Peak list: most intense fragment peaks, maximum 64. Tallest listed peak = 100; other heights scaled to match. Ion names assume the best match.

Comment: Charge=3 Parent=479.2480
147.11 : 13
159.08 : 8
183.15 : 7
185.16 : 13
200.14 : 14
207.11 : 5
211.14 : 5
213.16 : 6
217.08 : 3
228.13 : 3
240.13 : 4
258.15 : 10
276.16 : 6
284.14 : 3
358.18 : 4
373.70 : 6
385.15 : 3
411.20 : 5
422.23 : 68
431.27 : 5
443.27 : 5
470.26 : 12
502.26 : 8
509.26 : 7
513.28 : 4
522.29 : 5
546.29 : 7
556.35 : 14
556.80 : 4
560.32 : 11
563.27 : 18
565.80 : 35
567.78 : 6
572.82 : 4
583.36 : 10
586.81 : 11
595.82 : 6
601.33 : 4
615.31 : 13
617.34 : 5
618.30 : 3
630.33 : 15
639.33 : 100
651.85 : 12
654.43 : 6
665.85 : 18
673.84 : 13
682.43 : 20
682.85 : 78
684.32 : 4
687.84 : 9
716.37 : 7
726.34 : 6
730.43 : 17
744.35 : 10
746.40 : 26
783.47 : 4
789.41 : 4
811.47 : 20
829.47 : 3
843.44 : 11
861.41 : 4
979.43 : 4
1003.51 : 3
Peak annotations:
* 861.41 = y8
* 509.26 = y9++
* 639.33 = y11++
* 682.85 = y12++
* 159.08 = b2
* 601.33 = b11++
* 665.85 = b12++
* 217.08 = y2-H2O
* 630.33 = y11-H2O++
* 673.84 = y12-H2O++
Suggested sequence: ASFLRAQERAAES [very strong, 99%]
Modifications: none; Formula: C60H98N20O21; Monoisotopic mass: 1434.7215 Da; Matched intensity: 32%; Stretches of unproven order: F3-L4, A6-A11
Probably mixed in: LPWEQRK (2+), giving y1 147.11, b2 211.14, y3 431.27, y4 560.32, y5 746.40, y6 843.44

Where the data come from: Organisms in this study: Homo sapiens and Mus musculus. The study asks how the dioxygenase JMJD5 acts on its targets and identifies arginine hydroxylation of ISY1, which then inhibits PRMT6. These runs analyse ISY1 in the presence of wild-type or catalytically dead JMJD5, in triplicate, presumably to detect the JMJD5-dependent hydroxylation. Sample details: genotype: JMJD5 catalytically dead mutant. The proteins had been digested by trypsin. Instrument: Orbitrap Fusion Lumos, HCD.